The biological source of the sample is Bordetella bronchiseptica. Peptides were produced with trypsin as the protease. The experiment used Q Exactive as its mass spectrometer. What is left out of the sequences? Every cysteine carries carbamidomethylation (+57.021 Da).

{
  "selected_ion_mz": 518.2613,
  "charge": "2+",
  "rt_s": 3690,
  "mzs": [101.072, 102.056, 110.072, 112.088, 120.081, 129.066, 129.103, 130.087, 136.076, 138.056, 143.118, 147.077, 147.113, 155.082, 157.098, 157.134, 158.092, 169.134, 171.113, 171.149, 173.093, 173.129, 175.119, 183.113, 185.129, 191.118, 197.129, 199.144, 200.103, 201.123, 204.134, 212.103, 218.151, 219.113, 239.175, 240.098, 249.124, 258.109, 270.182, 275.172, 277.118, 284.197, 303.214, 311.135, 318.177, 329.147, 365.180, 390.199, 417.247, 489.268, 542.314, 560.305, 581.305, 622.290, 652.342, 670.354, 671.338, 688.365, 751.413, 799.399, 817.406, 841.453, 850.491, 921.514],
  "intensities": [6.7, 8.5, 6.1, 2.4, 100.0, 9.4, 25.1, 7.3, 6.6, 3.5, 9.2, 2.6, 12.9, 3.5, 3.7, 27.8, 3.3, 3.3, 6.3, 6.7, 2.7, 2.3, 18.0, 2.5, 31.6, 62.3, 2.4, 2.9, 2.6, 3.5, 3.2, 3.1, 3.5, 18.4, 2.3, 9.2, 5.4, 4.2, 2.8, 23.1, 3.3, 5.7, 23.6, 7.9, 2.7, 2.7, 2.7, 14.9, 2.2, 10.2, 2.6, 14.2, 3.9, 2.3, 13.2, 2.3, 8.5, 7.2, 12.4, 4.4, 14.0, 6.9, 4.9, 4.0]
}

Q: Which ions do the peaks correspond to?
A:
imm. Q	101.072
imm. E	102.056
imm. F	120.081
internal-GA	129.066
y1-H2O	129.103
y1-NH3	130.087
internal-AV-CO	143.118
y1	147.113
internal-AV	171.113
a2	191.118
internal-QA	200.103
y2-NH3	201.123
y2	218.151
b2	219.113
internal-EQ-H2O	240.098
internal-FE-CO	249.124
internal-EQ	258.109
y3	275.172
internal-FE	277.118
internal-EQA-H2O	311.135
internal-EQA	329.147
y4	390.199
y5	489.268
y6	560.305
y7-H2O	670.354
y7-NH3	671.338
y7	688.365
y8-H2O	799.399
y8	817.406

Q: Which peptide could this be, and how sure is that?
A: AFEQAVDGAK
ID confidence: very strong, 99%
Probable co-eluting peptide: IAVVAYDKR (2+, m/z 517.80): y1 175.119, b2 185.129, b3 284.197, y2 303.214, y4 581.305, y5 652.342, y6 751.413, y8 921.514